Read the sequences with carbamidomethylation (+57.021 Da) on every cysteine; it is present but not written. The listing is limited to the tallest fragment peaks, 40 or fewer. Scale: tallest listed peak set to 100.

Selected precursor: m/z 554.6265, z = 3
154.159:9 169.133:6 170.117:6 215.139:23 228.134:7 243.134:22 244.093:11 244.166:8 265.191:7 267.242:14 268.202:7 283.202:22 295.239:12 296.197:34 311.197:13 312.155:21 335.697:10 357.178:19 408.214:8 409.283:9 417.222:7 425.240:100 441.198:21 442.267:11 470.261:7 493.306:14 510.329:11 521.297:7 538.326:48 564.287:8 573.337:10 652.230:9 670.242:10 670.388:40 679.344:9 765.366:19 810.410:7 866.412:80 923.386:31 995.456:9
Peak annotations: [(335.697, "y6++"), (573.337, "y5"), (670.388, "y6"), (679.344, "b6")]
Rank 1: APAYYIGGQAPSTLPR
Chance of being right: 60%
Measured neutral mass: 1660.858 Da

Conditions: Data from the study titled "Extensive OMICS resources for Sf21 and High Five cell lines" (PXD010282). Species listed for the study: Spodoptera frugiperda and Trichoplusia ni. Proteogenomic resource study building genome assemblies and gene predictions for the insect cell lines Sf21 (Spodoptera frugiperda) and High Five (Trichoplusia ni). Deep proteomes of each cell line were acquired to validate predicted genes; there is no experimental treatment. Protein cleavage by trypsin. Peaks come from MaxQuant's processed lists, in which most multiply charged fragments are given as 1+.